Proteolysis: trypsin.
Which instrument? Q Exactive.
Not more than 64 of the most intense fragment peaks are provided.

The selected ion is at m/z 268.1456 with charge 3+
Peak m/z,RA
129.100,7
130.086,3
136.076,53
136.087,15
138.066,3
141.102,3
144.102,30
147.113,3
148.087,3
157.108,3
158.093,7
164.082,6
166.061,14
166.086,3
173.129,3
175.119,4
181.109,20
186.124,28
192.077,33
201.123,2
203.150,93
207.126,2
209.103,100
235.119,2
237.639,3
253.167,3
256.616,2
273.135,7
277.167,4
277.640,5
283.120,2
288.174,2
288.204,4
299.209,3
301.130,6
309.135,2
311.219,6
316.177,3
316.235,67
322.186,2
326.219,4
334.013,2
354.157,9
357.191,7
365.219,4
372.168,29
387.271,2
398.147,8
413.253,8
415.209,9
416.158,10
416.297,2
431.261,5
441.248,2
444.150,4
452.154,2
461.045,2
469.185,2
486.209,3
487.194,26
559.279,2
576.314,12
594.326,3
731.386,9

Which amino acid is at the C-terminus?
K (lysine).

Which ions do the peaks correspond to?
147.11 y1 +K; 431.26 y4 +NIG; 301.13 b2 +HY; 372.17 b3 +A; 486.21 b4 +N; 130.09 y1-NH3; 186.12 y2-H2O; 299.21 y3-H2O; 413.25 y4-H2O; 283.12 b2-H2O; 354.16 b3-H2O; 469.19 b4-NH3; 273.14 a2; 136.08 Imm-Y

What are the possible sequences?
HYANIGK
How sure: good, 95%

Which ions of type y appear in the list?
y1 and y4.

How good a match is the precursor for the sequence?
That is an error of +2.0 ppm, since the calculated m/z is 268.1451.

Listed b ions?
b2, b3 and b4.